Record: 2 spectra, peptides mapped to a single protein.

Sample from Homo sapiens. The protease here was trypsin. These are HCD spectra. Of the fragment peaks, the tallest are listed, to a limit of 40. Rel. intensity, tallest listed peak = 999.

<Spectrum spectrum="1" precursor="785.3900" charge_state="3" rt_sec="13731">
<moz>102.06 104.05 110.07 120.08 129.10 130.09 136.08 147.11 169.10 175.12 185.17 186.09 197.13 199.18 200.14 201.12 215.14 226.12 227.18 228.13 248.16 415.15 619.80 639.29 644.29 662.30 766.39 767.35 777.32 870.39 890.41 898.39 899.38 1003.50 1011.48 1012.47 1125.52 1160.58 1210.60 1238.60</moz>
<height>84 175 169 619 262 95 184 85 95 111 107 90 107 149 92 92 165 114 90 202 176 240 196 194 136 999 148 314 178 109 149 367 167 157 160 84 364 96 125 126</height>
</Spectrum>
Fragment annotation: 662.30 -> y6; 120.08 -> F immonium; 898.39 -> b7; 1125.52 -> b9; 767.35 -> b6; 129.10 -> y1-H2O; 415.15 -> internal DPSD; 228.13 -> internal LN; 619.80 -> b10++; 639.29 -> b5; 136.08 -> Y immonium; 777.32 -> y7; 248.16 -> y2; 104.05 -> M immonium; 1011.48 -> b8; 1003.50 -> y9; 199.18 -> internal LI-CO; 890.41 -> y8; 644.29 -> y6-H2O; 1238.60 -> b10; 1210.60 -> a10; 870.39 -> a7; 130.09 -> y1-NH3; 200.14 -> internal LN-CO; 227.18 -> internal LI; 147.11 -> y1
Proposed peptide: RGYFDQMLNLILLDPSDDTK
Confidence: very likely, 90%

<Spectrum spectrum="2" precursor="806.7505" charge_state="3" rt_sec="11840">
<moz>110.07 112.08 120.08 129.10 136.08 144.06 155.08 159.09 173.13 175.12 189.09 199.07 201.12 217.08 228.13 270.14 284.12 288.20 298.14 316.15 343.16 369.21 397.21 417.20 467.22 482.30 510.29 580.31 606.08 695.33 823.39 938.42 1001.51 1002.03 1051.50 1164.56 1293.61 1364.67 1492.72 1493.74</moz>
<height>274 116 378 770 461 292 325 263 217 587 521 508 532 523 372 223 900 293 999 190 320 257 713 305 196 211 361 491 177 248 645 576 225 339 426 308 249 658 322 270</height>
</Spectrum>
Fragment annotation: 298.14 -> b3-H2O; 284.12 -> internal PGE; 397.21 -> internal PGEL; 1364.67 -> y11; 823.39 -> y6; 175.12 -> y1; 938.42 -> y7; 201.12 -> internal TV; 217.08 -> b2; 189.09 -> a2; 199.07 -> b2-H2O; 580.31 -> y4; 136.08 -> Y immonium; 1051.50 -> y8; 510.29 -> internal PGELL; 155.08 -> internal PG; 417.20 -> b4; 1293.61 -> y10; 695.33 -> y5; 1001.51 -> y17++; 173.13 -> internal TV-CO; 467.22 -> y3; 316.15 -> b3
Proposed peptide: DTVTPGELLKAEIIDQDLYER
Confidence: near certain, 99%

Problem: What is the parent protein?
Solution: Epiplakin (EPPK1, P58107).